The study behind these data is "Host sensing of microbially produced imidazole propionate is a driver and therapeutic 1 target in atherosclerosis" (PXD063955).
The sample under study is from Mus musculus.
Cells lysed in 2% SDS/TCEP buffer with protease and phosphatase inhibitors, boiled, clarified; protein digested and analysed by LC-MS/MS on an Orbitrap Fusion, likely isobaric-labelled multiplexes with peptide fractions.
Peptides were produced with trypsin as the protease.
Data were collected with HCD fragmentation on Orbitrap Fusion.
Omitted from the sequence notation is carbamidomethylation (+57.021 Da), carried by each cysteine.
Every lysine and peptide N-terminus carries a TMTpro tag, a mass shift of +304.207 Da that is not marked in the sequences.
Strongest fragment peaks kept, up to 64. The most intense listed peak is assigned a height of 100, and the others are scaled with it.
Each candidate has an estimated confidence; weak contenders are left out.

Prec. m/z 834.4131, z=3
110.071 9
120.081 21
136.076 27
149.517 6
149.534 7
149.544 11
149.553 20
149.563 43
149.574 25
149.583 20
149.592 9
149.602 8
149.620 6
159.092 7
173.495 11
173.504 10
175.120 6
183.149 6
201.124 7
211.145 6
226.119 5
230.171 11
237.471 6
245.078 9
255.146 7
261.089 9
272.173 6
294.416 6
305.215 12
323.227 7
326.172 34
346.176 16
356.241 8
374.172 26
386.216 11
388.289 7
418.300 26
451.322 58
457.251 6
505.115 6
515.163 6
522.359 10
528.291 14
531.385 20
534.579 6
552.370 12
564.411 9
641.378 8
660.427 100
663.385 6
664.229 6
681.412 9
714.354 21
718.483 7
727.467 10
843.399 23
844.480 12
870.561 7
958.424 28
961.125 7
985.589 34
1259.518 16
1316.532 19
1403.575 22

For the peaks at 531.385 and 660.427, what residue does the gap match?
The residue matching the gap of 129.042 is glutamate (E), residue mass 129.043.

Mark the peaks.
y1 +R 175.120; y2 +P 272.173; y4 +GG 386.216; y5 +A 457.251; y6 +A 528.291; y8 +GE 714.354; y9 +E 843.399; y10 +D 958.424; y13 +GDE 1259.518; y14 +G 1316.532; y15 +S 1403.575; b1 +L 418.300; b2 +L 531.385; b3 +E 660.427; b5 +PL 870.561; b6 +D 985.589; y2-NH3 255.146; int. PLD 326.172; cleaved tag 305.215

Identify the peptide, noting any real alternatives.
1. LLEPLDLSGGDEDEGEAAGGPR | 99%

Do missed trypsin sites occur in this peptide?
Zero missed sites.

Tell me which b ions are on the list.
b1, b2, b3, b5 and b6.

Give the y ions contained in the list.
y1, y2, y4, y5, y6, y8, y9, y10, y13, y14 and y15.